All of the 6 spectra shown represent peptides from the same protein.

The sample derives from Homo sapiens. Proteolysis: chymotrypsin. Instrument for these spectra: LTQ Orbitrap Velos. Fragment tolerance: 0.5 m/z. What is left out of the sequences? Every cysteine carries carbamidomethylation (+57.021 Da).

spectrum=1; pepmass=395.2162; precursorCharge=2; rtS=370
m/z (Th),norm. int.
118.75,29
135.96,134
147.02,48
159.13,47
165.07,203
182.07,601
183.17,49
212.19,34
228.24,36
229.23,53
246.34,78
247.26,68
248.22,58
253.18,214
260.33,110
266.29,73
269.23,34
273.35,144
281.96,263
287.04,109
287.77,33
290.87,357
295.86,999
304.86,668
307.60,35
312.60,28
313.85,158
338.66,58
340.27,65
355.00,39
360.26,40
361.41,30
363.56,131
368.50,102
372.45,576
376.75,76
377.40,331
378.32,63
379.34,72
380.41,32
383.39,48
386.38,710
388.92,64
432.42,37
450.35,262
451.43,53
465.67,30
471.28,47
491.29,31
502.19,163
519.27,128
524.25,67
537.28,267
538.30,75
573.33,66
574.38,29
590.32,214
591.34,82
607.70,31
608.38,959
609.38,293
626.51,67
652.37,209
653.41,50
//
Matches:
1. HKLASAY: 0.99
Labelled peaks: 135.96 -> immonium Y, 165.07 -> y1-NH3, 182.07 -> y1, 253.18 -> y2, 266.29 -> b2, 304.86 -> b6^2, 340.27 -> y3, 379.34 -> b3, 386.38 -> parent-H2O^2, 450.35 -> b4, 451.43 -> b4 isotope, 519.27 -> b5-H2O, 524.25 -> y5, 537.28 -> b5, 538.30 -> b5 isotope, 590.32 -> b6-H2O, 608.38 -> b6, 609.38 -> b6 isotope, 652.37 -> y6, 653.41 -> y6 isotope

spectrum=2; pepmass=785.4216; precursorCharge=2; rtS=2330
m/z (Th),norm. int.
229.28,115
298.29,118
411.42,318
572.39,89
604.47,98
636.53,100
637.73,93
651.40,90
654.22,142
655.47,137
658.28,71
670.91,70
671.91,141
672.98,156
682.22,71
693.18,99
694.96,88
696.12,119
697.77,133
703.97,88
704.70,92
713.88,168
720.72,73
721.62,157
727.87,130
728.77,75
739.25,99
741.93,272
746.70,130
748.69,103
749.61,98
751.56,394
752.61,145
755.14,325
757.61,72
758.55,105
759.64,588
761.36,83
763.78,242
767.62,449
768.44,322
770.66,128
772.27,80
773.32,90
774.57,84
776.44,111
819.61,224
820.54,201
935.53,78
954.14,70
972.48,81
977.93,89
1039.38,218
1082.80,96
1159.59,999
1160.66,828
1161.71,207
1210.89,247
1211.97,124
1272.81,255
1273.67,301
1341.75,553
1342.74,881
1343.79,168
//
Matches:
1. AILLPQDPSFQMPL: 0.99
Labelled peaks: 229.28 -> y2, 298.29 -> b3, 411.42 -> b4, 636.53 -> b6, 751.56 -> b7, 752.61 -> b7 isotope, 776.44 -> parent-H2O^2, 819.61 -> y7, 935.53 -> b9, 1082.80 -> b10, 1159.59 -> y10, 1160.66 -> y10 isotope, 1210.89 -> b11, 1211.97 -> b11 isotope, 1272.81 -> y11, 1341.75 -> b12

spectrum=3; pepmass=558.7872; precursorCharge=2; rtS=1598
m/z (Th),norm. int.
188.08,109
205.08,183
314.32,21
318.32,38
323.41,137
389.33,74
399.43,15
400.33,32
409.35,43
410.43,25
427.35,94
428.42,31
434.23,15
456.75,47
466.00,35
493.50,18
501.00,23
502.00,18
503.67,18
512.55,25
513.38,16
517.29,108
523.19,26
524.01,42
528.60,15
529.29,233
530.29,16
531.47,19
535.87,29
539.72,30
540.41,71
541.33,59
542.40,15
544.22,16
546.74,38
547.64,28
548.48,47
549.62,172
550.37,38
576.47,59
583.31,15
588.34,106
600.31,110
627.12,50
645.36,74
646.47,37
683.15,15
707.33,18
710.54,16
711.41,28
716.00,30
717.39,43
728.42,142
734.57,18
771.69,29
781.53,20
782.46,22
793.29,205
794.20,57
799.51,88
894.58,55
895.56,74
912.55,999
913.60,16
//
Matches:
1. TANLEAQALW: 0.99
Labelled peaks: 188.08 -> y1-NH3, 205.08 -> y1, 318.32 -> y2, 389.33 -> y3, 400.33 -> b4, 517.29 -> y4, 529.29 -> b5, 530.29 -> b5 isotope, 549.62 -> parent-H2O^2, 588.34 -> y5, 600.31 -> b6, 711.41 -> b7-NH3, 717.39 -> y6, 728.42 -> b7, 782.46 -> b8-NH3, 799.51 -> b8, 894.58 -> b9-H2O, 895.56 -> b9-NH3, 912.55 -> b9, 913.60 -> b9 isotope

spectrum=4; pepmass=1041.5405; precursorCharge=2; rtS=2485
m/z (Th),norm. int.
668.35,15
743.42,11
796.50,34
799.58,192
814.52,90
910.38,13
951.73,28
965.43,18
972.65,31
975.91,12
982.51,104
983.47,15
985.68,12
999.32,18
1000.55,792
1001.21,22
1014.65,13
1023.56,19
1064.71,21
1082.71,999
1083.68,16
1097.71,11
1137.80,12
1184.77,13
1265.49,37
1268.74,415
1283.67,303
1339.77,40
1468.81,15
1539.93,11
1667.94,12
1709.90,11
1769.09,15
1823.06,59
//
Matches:
1. EALTQAEAWPSVPTDLLQL: 0.99
Labelled peaks: 743.42 -> b7, 796.50 -> b8-H2O, 799.58 -> y7, 814.52 -> b8, 972.65 -> a9, 982.51 -> b9-H2O, 1000.55 -> b9, 1064.71 -> y10-H2O, 1082.71 -> y10, 1083.68 -> y10 isotope, 1268.74 -> y11, 1283.67 -> b12, 1339.77 -> y12, 1709.90 -> b16, 1823.06 -> b17

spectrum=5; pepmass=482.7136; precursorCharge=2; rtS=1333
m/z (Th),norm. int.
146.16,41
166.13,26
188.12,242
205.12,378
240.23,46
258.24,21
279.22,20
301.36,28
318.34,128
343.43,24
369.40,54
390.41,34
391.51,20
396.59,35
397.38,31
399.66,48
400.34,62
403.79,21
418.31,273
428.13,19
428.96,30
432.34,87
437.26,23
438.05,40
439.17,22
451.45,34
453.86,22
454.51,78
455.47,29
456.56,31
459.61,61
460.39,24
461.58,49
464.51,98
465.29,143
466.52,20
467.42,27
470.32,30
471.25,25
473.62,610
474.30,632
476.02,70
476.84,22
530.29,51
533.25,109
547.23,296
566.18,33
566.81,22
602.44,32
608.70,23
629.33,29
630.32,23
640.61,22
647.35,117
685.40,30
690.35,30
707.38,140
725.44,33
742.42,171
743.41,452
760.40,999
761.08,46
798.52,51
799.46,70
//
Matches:
1. GTVCDNLW: 0.99
Labelled peaks: 188.12 -> y1-NH3, 205.12 -> y1, 240.23 -> b3-H2O, 258.24 -> b3, 318.34 -> y2, 400.34 -> b4-H2O, 418.31 -> b4, 432.34 -> y3, 473.62 -> parent-H2O^2, 530.29 -> y4-NH3, 533.25 -> b5, 547.23 -> y4, 629.33 -> b6-H2O, 647.35 -> b6, 690.35 -> y5-NH3, 707.38 -> y5, 742.42 -> b7-H2O, 743.41 -> b7-NH3, 760.40 -> b7

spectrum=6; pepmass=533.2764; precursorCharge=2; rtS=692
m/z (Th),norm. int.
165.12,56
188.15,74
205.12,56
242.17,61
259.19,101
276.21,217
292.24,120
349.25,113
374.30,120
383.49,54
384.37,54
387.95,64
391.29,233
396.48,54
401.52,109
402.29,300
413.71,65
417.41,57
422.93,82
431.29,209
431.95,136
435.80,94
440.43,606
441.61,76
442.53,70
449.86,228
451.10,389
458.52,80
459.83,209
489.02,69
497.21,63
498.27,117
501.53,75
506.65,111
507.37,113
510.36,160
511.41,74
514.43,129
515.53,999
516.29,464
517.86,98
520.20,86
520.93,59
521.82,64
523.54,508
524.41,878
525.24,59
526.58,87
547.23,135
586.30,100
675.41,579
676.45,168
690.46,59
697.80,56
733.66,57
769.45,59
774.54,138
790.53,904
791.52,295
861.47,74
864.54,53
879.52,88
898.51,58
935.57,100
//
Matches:
1. FQDKRVSW: 0.99
Labelled peaks: 188.15 -> y1-NH3, 205.12 -> y1, 259.19 -> b2-NH3, 276.21 -> b2, 292.24 -> y2, 374.30 -> b3-NH3 or y3-NH3, 391.29 -> y3 or b3, 431.29 -> b7^2, 459.83 -> y7^2, 524.41 -> parent-H2O^2, 675.41 -> y5 or b5, 774.54 -> b6, 790.53 -> y6, 791.52 -> y6 isotope, 861.47 -> b7

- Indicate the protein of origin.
  Galectin-3-binding protein (LGALS3BP, Q08380).

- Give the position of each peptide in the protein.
  GTVCDNLW (46-53), TANLEAQALW (177-186), HKLASAY (228-234), AILLPQDPSFQMPL (248-261), EALTQAEAWPSVPTDLLQL (288-306), FQDKRVSW (471-478).

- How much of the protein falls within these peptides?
  66/585 residues (11%).